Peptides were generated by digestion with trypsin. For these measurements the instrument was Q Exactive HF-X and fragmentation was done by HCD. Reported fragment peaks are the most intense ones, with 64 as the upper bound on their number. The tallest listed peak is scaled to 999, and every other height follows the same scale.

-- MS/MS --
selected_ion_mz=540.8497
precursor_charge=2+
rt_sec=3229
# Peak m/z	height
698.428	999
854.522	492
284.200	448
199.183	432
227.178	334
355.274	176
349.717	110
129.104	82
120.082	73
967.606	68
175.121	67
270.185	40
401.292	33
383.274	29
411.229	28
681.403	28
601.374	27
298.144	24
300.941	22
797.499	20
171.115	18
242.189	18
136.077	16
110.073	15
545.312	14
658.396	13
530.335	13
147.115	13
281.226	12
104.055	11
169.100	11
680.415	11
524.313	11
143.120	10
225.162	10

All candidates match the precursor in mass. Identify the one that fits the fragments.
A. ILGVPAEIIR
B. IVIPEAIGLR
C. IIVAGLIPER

It is A, ILGVPAEIIR.

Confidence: firm
Ions assigned: 143.120: internal-LG-CO; 169.100: internal-PA; 171.115: internal-LG; 175.121: y1; 199.183: a2; 227.178: b2; 270.185: internal-LGV; 284.200: b3; 298.144: internal-PAE; 349.717: y6++; 355.274: a4; 383.274: b4; 401.292: y3; 411.229: internal-PAEI; 524.313: internal-PAEII; 530.335: y4; 601.374: y5; 680.415: y6-H2O; 681.403: y6-NH3; 698.428: y6; 797.499: y7; 854.522: y8; 967.606: y9